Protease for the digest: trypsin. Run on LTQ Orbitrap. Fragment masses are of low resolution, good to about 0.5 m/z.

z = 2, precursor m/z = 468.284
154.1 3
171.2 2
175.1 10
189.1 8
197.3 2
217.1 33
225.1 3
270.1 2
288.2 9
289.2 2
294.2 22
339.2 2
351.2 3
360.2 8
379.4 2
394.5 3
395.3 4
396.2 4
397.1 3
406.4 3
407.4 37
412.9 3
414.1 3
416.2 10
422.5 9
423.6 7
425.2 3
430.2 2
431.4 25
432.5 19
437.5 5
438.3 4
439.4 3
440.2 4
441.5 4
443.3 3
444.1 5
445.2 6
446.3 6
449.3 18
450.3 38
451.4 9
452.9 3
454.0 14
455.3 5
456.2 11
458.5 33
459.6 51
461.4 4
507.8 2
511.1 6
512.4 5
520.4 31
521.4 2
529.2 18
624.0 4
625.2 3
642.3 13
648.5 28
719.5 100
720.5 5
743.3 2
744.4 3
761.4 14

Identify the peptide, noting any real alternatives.
SEAQIILR[Label:13C(6)] (firm, 99%)

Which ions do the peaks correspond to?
{"189.1": "a2+", "217.1": "b2+", "270.1": "b3-H2O+", "288.2": "b3+", "294.2": "y2+", "407.4": "y3+", "416.2": "b4+", "459.6": "precursor-H2O++", "520.4": "y4+", "521.4": "y4+ iso1", "529.2": "b5+", "642.3": "b6+", "648.5": "y5+", "719.5": "y6+", "720.5": "y6+ iso1"}

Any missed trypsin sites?
Missed cleavages: none.